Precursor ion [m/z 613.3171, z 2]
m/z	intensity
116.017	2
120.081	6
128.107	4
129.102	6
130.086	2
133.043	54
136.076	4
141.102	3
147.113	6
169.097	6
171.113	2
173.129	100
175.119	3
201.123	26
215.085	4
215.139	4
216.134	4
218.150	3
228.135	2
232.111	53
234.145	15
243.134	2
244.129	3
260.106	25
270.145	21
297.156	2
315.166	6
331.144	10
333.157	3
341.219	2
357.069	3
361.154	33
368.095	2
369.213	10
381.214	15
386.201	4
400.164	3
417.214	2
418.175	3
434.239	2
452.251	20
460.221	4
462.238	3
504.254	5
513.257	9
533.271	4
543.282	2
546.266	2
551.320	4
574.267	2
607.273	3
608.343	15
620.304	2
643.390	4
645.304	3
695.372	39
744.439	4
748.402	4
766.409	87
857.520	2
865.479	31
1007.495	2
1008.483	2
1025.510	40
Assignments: {"147.113": "y(1) +K", "234.145": "y(2) +S", "381.214": "y(3) +F", "452.251": "y(4) +A", "551.320": "y(5) +V", "608.343": "y(6) +G", "695.372": "y(7) +S", "766.409": "y(8) +A", "865.479": "y(9) +V", "1025.510": "y(10) +C(cam)", "513.257": "y(10) 2+", "201.123": "b(2) +SI", "361.154": "b(3) +C(cam)", "460.221": "b(4) +V", "129.102": "y(1)-H2O", "130.086": "y(1)-NH3", "216.134": "y(2)-H2O", "434.239": "y(4)-H2O", "748.402": "y(8)-H2O", "1007.495": "y(10)-H2O", "1008.483": "y(10)-NH3", "504.254": "y(10)-H2O 2+", "173.129": "a(2)", "333.157": "a(3)", "171.113": "VA internal", "228.135": "GVA internal", "232.111": "C(cam)V-CO internal", "244.129": "SGV internal", "260.106": "C(cam)V internal", "315.166": "VASG internal", "331.144": "C(cam)VA internal", "418.175": "C(cam)VAS internal", "120.081": "F immonium", "133.043": "C(cam) immonium"}
Putative IDs:
1) SIC(cam)VASGVAFSK (99%)
Modifications: carbamidomethylation on C3 | Calculated mass: 1224.6173 Da | Matched intensity: 84% | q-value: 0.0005 | From protein: Small ribosomal subunit protein uS13 (rpsM, Q2SU50) | Organism: Burkholderia thailandensis | Stretches of unproven order: S1-I2

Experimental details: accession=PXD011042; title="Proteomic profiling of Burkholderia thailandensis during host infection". Species in the dataset: Homo sapiens and Burkholderia thailandensis. Sample details: extract: total lysate (input); fraction: gel band 9. Protein digestion was performed with trypsin. The measurements were made on Q Exactive.